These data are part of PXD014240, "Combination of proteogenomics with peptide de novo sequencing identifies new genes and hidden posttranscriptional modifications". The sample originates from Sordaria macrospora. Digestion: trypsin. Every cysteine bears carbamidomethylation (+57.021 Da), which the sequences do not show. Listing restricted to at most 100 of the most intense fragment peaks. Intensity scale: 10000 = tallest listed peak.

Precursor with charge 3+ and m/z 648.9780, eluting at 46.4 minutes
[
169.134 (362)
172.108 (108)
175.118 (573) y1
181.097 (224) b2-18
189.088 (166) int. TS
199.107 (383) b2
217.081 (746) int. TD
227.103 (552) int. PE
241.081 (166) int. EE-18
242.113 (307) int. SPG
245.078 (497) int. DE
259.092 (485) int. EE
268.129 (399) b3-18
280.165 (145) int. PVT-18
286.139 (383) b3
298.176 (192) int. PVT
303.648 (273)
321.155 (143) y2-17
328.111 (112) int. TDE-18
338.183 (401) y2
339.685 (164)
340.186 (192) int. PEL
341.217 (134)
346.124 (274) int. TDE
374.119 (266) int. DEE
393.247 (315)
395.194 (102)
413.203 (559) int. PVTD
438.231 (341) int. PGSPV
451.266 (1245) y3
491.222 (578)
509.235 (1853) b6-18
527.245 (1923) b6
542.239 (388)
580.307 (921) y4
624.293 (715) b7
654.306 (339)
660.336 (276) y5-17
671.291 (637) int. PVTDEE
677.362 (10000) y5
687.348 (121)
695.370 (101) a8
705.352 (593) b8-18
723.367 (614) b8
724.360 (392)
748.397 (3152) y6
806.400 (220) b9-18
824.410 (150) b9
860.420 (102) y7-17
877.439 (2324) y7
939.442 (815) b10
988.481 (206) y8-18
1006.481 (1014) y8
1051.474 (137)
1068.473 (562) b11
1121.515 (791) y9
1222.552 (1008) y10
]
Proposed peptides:
#1 PTSPGSPVTDEEAPELYR, probability 0.99
Modifications: none; Calculated mass: 1943.9113 Da; Error: +0.5 ppm; Intensity explained: 91%; Measured neutral mass: 1943.912 Da